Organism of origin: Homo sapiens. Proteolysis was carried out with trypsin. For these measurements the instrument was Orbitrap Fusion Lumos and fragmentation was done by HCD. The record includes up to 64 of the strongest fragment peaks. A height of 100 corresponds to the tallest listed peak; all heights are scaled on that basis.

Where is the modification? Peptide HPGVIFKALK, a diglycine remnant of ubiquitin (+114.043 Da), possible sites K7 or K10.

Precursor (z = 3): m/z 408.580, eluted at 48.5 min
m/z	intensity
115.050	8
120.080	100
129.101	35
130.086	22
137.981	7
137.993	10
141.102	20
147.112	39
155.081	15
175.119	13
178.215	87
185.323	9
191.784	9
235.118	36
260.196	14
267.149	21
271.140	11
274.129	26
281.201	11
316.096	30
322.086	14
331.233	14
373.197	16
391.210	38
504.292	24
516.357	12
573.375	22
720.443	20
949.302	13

The fragment evidence, y1 at 147.112, y2 at 260.196 and y3 at 331.233, agrees with K7 but not with K10. K7 bears the modification, and the peptide is HPGVIFK(gg)ALK.

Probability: 0.99
Identified fragments: {"120.080": "imm. F", "129.101": "y1-H2O", "130.086": "y1-NH3", "147.112": "y1", "155.081": "PG internal", "235.118": "b2", "260.196": "y2", "274.129": "b3-H2O", "331.233": "y3", "373.197": "b4-H2O", "391.210": "b4", "504.292": "b5", "573.375": "y4", "720.443": "y5"}